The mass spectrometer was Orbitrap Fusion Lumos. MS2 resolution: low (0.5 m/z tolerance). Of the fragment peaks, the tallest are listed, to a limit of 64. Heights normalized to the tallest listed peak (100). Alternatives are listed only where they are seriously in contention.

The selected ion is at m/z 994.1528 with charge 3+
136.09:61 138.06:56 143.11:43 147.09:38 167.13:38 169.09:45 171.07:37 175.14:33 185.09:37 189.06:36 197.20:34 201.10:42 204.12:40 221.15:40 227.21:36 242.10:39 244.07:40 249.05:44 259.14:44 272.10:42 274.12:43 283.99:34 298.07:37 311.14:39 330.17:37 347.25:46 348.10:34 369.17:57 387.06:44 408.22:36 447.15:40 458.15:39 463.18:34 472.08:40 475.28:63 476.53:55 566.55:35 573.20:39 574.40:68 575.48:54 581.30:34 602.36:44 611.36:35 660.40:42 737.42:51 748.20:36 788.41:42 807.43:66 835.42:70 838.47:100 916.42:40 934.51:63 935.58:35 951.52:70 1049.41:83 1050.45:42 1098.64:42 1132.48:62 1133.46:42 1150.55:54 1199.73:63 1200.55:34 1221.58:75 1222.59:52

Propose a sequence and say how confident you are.
[Ammonia-loss]-QELEQHSVDTASTSDAVTFITYVQSLK (99%)

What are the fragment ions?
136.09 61 Y immonium
138.06 56 unknown
143.11 43 unknown
147.09 38 y1
167.13 38 unknown
169.09 45 unknown
171.07 37 unknown
175.14 33 unknown
185.09 37 unknown
189.06 36 unknown
197.20 34 unknown
201.10 42 unknown
204.12 40 unknown
221.15 40 unknown
227.21 36 unknown
242.10 39 unknown
244.07 40 unknown
249.05 44 unknown
259.14 44 unknown
272.10 42 unknown
274.12 43 unknown
283.99 34 unknown
298.07 37 unknown
311.14 39 unknown
330.17 37 unknown
347.25 46 y3
348.10 34 unknown
369.17 57 unknown
387.06 44 unknown
408.22 36 unknown
447.15 40 unknown
458.15 39 unknown
463.18 34 unknown
472.08 40 unknown
475.28 63 y4
476.53 55 unknown
566.55 35 unknown
573.20 39 unknown
574.40 68 y5
575.48 54 unknown
581.30 34 unknown
602.36 44 unknown
611.36 35 b5 or b11^2+
660.40 42 unknown
737.42 51 y6
748.20 36 unknown
788.41 42 unknown
807.43 66 unknown
835.42 70 b7
838.47 100 y7
916.42 40 y17^2+ or b8-H2O
934.51 63 b8
935.58 35 b8 isotope
951.52 70 y8
1049.41 83 b9
1050.45 42 b9 isotope
1098.64 42 y9
1132.48 62 unknown
1133.46 42 unknown
1150.55 54 b10
1199.73 63 y10
1200.55 34 y10 isotope
1221.58 75 b11
1222.59 52 b11 isotope

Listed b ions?
b7, b8, b9, b10 and b11.

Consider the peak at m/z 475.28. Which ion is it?
The ion y4 accounts for m/z 475.28: the last 4 residues (QSLK), charge 1+.

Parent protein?
Cytoplasmic dynein 1 heavy chain 1 (Dync1h1, Q9JHU4), residues 1149 to 1175.